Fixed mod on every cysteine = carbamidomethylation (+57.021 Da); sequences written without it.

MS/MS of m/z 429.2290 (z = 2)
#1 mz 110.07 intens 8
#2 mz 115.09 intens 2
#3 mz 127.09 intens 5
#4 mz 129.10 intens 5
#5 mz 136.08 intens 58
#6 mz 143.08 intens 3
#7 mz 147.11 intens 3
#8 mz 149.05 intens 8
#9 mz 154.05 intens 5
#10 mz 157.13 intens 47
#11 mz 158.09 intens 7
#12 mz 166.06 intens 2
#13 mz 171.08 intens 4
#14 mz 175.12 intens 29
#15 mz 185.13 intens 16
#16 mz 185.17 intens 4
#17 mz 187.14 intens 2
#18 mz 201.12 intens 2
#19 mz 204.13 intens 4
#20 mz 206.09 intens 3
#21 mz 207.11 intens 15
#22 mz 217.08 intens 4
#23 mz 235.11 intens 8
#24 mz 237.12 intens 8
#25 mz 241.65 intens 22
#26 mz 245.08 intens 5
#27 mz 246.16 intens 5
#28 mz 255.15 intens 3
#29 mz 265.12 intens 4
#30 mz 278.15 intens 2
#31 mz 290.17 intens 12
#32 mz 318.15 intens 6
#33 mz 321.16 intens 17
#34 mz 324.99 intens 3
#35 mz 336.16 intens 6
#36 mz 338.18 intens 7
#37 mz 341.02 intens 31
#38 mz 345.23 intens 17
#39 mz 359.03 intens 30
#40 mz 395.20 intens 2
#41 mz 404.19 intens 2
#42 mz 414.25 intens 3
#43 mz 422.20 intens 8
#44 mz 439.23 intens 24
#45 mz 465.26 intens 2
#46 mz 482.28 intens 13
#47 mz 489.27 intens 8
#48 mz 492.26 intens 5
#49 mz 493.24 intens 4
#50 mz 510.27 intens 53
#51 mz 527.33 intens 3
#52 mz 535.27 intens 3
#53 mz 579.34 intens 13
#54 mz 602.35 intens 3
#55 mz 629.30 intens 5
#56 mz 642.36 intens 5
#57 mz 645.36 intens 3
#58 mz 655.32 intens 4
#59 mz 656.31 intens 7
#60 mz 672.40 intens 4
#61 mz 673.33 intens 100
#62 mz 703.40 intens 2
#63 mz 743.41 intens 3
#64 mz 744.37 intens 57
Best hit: LAYATYR (prob. 99%)
Calculated mass: 856.4443 Da
Backbone bonds with an ion: 6 of 6
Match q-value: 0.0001
From protein: Transaldolase (tal, P9WG33)
Residues: 240-246
Species: Mycobacterium tuberculosis
Observed mass: 856.443 Da
Order not fixed by the main ion series: none
Marked peaks:
y1: 175.12
y2: 338.18
y3: 439.23
y4: 510.27
y5: 673.33
y6: 744.37
b2: 185.13
y1-NH3: 158.09
y2-NH3: 321.16
y3-NH3: 422.20
y4-H2O: 492.26
y4-NH3: 493.24
y5-H2O: 655.32
y5-NH3: 656.31
a2: 157.13
internal TY-CO: 237.12
internal TY: 265.12
internal YAT-H2O: 318.15
internal YAT: 336.16
imm Y: 136.08
Further peaks fit a co-eluting peptide: ITDLAAPR (2+), giving y4 414.25, y5 527.33, y6 642.36, y7 743.41

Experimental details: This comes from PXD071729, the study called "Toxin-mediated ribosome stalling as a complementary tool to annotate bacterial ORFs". Source organism: Mycobacterium tuberculosis H37Rv. The digesting enzyme was trypsin. The experiment used Orbitrap Eclipse as its mass spectrometer.